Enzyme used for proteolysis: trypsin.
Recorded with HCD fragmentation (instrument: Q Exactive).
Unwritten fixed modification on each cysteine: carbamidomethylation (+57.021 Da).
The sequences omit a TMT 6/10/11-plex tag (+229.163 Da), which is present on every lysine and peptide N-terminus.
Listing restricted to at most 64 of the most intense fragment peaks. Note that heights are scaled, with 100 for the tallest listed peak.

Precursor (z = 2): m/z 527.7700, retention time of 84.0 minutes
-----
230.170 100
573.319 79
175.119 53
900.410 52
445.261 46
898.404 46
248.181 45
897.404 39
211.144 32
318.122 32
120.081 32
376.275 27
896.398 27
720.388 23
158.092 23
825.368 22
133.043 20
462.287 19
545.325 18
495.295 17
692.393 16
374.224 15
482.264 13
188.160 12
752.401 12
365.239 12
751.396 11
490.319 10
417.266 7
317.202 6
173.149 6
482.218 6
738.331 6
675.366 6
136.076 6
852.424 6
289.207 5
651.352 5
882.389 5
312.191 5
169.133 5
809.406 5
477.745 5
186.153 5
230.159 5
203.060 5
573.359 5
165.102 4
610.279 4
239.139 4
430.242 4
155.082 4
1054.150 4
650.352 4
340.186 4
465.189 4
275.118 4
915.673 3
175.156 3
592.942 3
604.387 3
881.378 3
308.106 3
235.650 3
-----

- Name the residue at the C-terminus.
  R, arginine.

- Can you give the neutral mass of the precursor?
  Subtract 1.00728 from the m/z and multiply the result by 2: 1053.525 Da.

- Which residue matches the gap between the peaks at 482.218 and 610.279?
  The match is glutamine (Q): gap 128.061, residue mass 128.059.

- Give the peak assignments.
  m/z 230.17: whole tag
m/z 573.32: b4
m/z 175.12: y1
m/z 445.26: b3
m/z 318.12: y2-17
m/z 120.08: Imm-F
m/z 720.39: b5
m/z 158.09: y1-17
m/z 133.04: Imm-C(cam)
m/z 545.33: a4
m/z 692.39: a5
m/z 374.22: b2
m/z 417.27: a3
m/z 317.20: b1
m/z 482.22: y3
m/z 738.33: y6
m/z 289.21: a1
m/z 610.28: y4
m/z 465.19: y3-17

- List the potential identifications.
  SGAQFCR (0.99)

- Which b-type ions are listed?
  b1, b2, b3, b4 and b5.

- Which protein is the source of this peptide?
  Isoform 2 of DNA-3-methyladenine glycosylase (MPG, P29372-2), residues 5 to 11.

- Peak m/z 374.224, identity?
  Peak at m/z 374.224, assigned b2: the first 2 residues (SG), charge 1+.